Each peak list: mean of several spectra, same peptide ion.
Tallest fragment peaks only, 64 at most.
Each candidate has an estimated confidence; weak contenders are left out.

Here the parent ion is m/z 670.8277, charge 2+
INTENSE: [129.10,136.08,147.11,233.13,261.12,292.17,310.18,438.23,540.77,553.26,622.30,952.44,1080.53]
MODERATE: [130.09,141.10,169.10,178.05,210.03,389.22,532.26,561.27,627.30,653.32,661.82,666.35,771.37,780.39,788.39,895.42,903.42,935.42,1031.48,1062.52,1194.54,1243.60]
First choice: PYKGDNIN[+0.9840]GAYK
ID confidence: 99%
Modified residues: deamidation on N8
Calculated mass: 1339.6408 Da
Residues whose order the peaks leave open: G9-A10
Peak labels: {"y1-H2O+": 129.10, "y1-NH3+": 130.09, "immonium Y": 136.08, "y1+": 147.11, "a2+": 233.13, "b2+": 261.12, "y2-H2O+": 292.17, "y2+": 310.18, "b3+": 389.22, "y4+": 438.23, "y10-NH3++": 532.26, "y10++": 540.77, "y5+": 553.26, "b5+": 561.27, "y11++": 622.30, "p-H2O++": 661.82, "y6+": 666.35, "b7-NH3+": 771.37, "y7+": 780.39, "b7+": 788.39, "y8+": 895.42, "b8+": 903.42, "y9+": 952.44, "b10+": 1031.48, "y10-H2O+": 1062.52, "y10+": 1080.53, "b11+": 1194.54, "y11+": 1243.60}

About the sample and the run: Organism(s): Escherichia coli. Fragmentation: HCD.